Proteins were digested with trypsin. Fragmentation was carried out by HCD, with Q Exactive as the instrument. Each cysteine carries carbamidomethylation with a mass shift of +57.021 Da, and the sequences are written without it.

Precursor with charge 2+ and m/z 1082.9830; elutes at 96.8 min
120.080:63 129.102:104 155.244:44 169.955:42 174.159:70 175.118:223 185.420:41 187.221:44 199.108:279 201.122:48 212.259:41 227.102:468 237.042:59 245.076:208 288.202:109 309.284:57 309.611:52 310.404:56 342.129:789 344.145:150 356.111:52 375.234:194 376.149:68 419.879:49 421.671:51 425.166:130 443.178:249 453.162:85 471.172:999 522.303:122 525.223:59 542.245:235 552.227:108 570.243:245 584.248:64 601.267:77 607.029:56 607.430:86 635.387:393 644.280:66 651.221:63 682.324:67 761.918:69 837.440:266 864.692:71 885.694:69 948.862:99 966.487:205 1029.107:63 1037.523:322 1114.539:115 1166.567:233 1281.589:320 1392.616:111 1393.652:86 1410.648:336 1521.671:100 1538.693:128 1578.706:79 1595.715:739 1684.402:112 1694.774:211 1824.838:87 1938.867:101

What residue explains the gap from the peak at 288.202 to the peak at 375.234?
The match is serine (S): gap 87.032, residue mass 87.032.

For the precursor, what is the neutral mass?
The neutral mass is 2163.951 Da, from (m/z − 1.00728) × 2.

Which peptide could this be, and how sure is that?
PEDEVGQEDEAESDIFSIR, probability 0.99

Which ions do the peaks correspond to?
175.118	y1
288.202	y2
375.234	y3
522.303	y4
635.387	y5
837.440	y7
966.487	y8
1037.523	y9
1166.567	y10
1281.589	y11
1410.648	y12
1538.693	y13
1595.715	y14
1694.774	y15
1938.867	y17
227.102	b2
342.129	b3
471.172	b4
570.243	b5
1392.616	y12-H2O
1521.671	y13-NH3
453.162	b4-H2O
552.227	b5-H2O
199.108	a2
443.178	a4
542.245	a5
201.122	internal SI
245.076	internal ED
344.145	internal DEV
120.080	imm(F)

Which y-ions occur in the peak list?
y1, y2, y3, y4, y5, y7, y8, y9, y10, y11, y12, y13, y14, y15 and y17.